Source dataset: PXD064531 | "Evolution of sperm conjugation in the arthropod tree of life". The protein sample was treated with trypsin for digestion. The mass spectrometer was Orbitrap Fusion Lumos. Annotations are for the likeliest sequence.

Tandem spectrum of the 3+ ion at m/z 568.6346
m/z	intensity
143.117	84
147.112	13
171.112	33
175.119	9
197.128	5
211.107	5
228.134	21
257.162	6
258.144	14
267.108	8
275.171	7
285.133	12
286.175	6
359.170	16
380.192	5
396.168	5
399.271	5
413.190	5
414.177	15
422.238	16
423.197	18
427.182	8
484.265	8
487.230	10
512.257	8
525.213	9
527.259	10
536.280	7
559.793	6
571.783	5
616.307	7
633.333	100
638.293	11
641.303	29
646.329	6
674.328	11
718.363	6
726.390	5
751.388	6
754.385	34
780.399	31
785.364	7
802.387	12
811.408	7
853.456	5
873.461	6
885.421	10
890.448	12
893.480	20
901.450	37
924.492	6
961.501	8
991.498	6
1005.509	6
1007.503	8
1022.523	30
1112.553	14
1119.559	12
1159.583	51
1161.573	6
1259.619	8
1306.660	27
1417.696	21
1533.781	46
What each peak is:
a2 143.117
y1 147.112
b2 171.112
int VQ 228.134
y2-18 257.162
y2-17 258.144
int HE 267.108
y2 275.171
int FH 285.133
int FPN 359.170
int HEL 380.192
int FHE-18 396.168
int QFH 413.190
int FHE 414.177
y3 422.238
int PNFQ 487.230
int VQFH 512.257
int FHEL 527.259
y4 536.280
y9-17^2 571.783
y5-17 616.307
y5 633.333
y6 780.399
b7 811.408
y7 893.480
b8 924.492
y8-17 1005.509
y8 1022.523
y9 1159.583
y10 1306.660
y11-17 1417.696
y12 1533.781
Peptide: AVVQFHELFPNFQK (0.99)
Mods: none
Chemical formula: C82H118N20O20
Monoisotopic mass: 1702.8831 Da
Precursor mass error: -0.7 ppm
Cleavages seen: 11 of 13
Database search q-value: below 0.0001
Neutral mass: 1702.882 Da
Stretches of unproven order: A1-V2, V3-Q4